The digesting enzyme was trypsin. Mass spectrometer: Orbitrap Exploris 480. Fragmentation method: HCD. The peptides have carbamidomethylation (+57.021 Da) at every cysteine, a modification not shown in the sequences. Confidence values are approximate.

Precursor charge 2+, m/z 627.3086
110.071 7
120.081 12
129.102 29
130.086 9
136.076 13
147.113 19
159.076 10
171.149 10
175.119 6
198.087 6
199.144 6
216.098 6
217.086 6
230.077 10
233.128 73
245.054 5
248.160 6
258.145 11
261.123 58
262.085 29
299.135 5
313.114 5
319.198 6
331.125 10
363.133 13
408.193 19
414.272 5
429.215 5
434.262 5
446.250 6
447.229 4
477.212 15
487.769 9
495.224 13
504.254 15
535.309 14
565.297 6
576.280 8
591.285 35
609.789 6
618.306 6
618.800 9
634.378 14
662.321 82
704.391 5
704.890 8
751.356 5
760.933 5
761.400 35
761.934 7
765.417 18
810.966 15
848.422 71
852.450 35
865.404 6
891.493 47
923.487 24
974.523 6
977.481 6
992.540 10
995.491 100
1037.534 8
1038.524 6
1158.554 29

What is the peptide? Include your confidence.
M[Oxidation]NTPNTFLATK, 0.90

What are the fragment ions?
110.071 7 ?
120.081 12 immonium F
129.102 29 y1-H2O
130.086 9 y1-NH3
136.076 13 ?
147.113 19 y1
159.076 10 ?
171.149 10 ?
175.119 6 ?
198.087 6 b2-CH4SO
199.144 6 ?
216.098 6 ?
217.086 6 ?
230.077 10 ?
233.128 73 ?
245.054 5 ?
248.160 6 y2
258.145 11 ?
261.123 58 ?
262.085 29 b2
299.135 5 b3-CH4SO
313.114 5 ?
319.198 6 y3
331.125 10 ?
363.133 13 b3
408.193 19 ?
414.272 5 y4-H2O
429.215 5 ?
434.262 5 ?
446.250 6 y8++
447.229 4 ?
477.212 15 ?
487.769 9 y9-H2O++
495.224 13 ?
504.254 15 ?
535.309 14 ?
565.297 6 ?
576.280 8 ?
591.285 35 ?
609.789 6 ?
618.306 6 precursor-H2O++
618.800 9 precursor-NH3++
634.378 14 ?
662.321 82 ?
704.391 5 ?
704.890 8 ?
751.356 5 ?
760.933 5 ?
761.400 35 ?
761.934 7 ?
765.417 18 ?
810.966 15 ?
848.422 71 ?
852.450 35 ?
865.404 6 ?
891.493 47 y8
923.487 24 ?
974.523 6 y9-H2O
977.481 6 ?
992.540 10 y9
995.491 100 ?
1037.534 8 ?
1038.524 6 ?
1158.554 29 ?